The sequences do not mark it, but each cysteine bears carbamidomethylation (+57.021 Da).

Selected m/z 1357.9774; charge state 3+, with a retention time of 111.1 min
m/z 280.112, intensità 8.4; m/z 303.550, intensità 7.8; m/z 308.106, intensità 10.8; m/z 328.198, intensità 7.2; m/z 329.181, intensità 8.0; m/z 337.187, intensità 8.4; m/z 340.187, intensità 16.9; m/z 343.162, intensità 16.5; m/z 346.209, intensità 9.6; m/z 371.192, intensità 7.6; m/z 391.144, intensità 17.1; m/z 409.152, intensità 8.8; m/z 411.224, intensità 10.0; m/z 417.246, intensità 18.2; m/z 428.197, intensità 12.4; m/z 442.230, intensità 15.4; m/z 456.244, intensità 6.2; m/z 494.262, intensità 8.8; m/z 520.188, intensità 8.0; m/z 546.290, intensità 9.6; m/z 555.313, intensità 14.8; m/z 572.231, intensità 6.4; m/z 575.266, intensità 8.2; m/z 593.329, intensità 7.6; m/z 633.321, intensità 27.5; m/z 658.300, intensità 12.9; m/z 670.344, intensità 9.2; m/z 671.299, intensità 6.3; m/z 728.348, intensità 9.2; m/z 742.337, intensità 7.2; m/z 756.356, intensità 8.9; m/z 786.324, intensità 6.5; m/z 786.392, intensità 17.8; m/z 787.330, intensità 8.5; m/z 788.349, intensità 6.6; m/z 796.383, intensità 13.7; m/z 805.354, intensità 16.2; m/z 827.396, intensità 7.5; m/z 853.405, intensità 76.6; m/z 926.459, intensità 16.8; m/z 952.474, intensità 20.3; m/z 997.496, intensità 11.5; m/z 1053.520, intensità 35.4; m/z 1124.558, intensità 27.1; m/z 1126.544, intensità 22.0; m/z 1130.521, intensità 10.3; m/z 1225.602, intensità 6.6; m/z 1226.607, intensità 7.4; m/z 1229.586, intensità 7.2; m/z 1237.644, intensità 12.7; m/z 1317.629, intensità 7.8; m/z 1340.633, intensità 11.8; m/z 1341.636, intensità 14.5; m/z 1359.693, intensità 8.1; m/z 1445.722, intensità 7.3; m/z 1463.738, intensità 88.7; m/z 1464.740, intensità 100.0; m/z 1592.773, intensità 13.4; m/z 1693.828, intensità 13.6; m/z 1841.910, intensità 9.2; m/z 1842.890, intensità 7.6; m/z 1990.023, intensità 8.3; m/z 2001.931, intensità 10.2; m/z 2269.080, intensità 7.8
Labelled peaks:
| m/z | ion |
|---|---|
| 346.21 | y(3) +QAK |
| 417.25 | y(4) +A |
| 546.29 | y(5) +E |
| 633.32 | y(6) +S |
| 796.38 | y(7) +Y |
| 853.41 | y(8) +G |
| 952.47 | y(9) +V |
| 1053.52 | y(10) +T |
| 1124.56 | y(11) +A |
| 1237.64 | y(12) +L |
| 1463.74 | y(14) +PE |
| 1592.77 | y(15) +E |
| 1693.83 | y(16) +T |
| 371.19 | b(4) |
| 442.23 | b(5) +A |
| 555.31 | b(6) +I |
| 670.34 | b(7) +D |
| 926.46 | b(10) +GQA |
| 997.50 | b(11) +A |
| 1126.54 | b(12) +E |
| 1225.60 | b(13) +V |
| 1340.63 | b(14) +D |
| 328.20 | y(3)-18 |
| 329.18 | y(3)-17 |
| 1445.72 | y(14)-18 |
| 280.11 | int CF-28 |
| 308.11 | int CF |
| 340.19 | int PEL |
| 343.16 | int AAEA |
| 391.14 | int CFT-18 |
| 409.15 | int CFT |
| 411.22 | int PELA |
| 428.20 | int PAVC |
| 575.27 | int PAVCF |
| 1226.61 | b(13)+i |
| 1341.64 | b(14)+i |
| 1464.74 | y(14)+i |
Peptide call: VAAEAIDGQAAEVDYIGMPAVCFTEPELATVGYSEAQAK (confidence 99%)
Molecular formula: C178H275N43O62S2 | Precursor error: -0.6 ppm | Intensity explained: 76%

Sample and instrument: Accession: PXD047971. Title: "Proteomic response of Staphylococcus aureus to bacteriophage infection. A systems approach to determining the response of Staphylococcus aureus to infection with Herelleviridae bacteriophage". Taxonomy: Staphylococcus aureus. Recorded for this sample: strain: SA191REV (sequence type 239); material: cells; medium: LB. The digesting enzyme was trypsin. Recorded on Q Exactive HF.